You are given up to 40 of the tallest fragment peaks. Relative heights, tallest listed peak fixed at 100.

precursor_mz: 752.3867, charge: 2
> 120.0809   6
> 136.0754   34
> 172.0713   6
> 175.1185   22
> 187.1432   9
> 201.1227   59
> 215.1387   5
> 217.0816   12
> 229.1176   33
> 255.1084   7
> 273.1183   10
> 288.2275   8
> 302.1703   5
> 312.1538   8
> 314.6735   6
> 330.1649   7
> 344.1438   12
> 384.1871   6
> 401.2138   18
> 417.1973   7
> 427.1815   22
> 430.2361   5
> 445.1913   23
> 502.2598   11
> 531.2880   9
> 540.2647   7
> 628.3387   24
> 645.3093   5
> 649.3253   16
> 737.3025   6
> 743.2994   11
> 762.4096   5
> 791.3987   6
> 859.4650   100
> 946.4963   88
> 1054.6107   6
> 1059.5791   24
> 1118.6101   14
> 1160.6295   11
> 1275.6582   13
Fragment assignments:
y1 175.12
y3 401.21
y4 502.26
y5 649.33
y6 762.41
y7 859.47
y7^2 430.24
y8 946.50
y9 1059.58
y10 1160.63
y11 1275.66
b2 229.12
b3 344.14
b4 445.19
b6 645.31
y3-NH3 384.19
b4-H2O 427.18
b5-H2O 540.26
a2 201.12
a4 417.20
internal-TL-CO 187.14
internal-TL 215.14
internal-DT 217.08
internal-TLS 302.17
internal-LDT-H2O 312.15
internal-LDT 330.16
Imm-F 120.08
Potential peptides:
#1 DLDTLSPIFTPER, probability 99%
Monoisotopic mass: 1502.7617 Da | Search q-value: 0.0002 | Source protein: TOM1-like protein 2 isoform X1 (LOC116306054, A0A6P8IXP1) | Residues: 155-167 | Measured neutral mass: 1502.759 Da | Order not shown by the fragments: D1-L2, P11-E12

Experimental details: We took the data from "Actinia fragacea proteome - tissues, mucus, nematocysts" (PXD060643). The analysed material came from Actinia fragacea. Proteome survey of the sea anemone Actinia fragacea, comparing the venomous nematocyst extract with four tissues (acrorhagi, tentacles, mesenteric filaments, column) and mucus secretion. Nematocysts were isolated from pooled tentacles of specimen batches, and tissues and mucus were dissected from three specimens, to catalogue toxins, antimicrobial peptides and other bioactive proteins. Experimental condition: extract: SDT buffer protein extract, trypsin digest. Digestion protease: trypsin. Measured on Q Exactive HF.